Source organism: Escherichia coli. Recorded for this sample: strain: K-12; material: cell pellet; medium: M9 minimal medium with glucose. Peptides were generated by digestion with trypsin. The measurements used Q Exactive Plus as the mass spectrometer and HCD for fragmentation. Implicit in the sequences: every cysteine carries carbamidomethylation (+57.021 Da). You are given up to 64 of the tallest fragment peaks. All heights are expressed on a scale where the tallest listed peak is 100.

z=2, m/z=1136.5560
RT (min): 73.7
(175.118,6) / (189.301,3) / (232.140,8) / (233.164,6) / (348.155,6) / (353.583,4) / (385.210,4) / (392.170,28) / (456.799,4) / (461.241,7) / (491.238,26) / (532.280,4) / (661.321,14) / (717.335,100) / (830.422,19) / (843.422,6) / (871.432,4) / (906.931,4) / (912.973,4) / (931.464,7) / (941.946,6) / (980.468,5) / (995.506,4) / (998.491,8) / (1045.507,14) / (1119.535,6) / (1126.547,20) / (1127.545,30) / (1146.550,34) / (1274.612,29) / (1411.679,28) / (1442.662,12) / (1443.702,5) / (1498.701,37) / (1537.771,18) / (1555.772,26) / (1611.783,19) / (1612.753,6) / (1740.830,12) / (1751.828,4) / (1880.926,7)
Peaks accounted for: [(175.118, "y1"), (232.140, "y2"), (392.170, "y3"), (491.238, "y4"), (717.335, "y6"), (830.422, "y7"), (931.464, "y8"), (1045.507, "y9"), (1146.550, "y10"), (1274.612, "y11"), (1411.679, "y12"), (1498.701, "y13"), (1611.783, "y14"), (1740.830, "y15"), (941.946, "y17²⁺"), (461.241, "b4"), (532.280, "b5"), (661.321, "b6"), (998.491, "b9"), (1126.547, "b10"), (1555.772, "b14"), (1880.926, "b17"), (843.422, "b8-H2O"), (1537.771, "b14-H2O"), (233.164, "a2"), (1127.545, "precursor-H2O²⁺"), (348.155, "int. FEA"), (385.210, "int. AAEL")]
Ranking: {"IFEAAELSHQTNTLPEVCGR": "firm, 99%"}
Calculated mass: 2271.0954 Da | Intensity explained: 89% | Backbone bonds with an ion: 16 of 19 | Protein match: Glutamate synthase [NADPH] small chain (gltD, P09832) | Protein positions: 77-96 | Taxon: Escherichia coli | Observed mass: 2271.097 Da | Residues the ladder does not order: I1-E3, P15-E16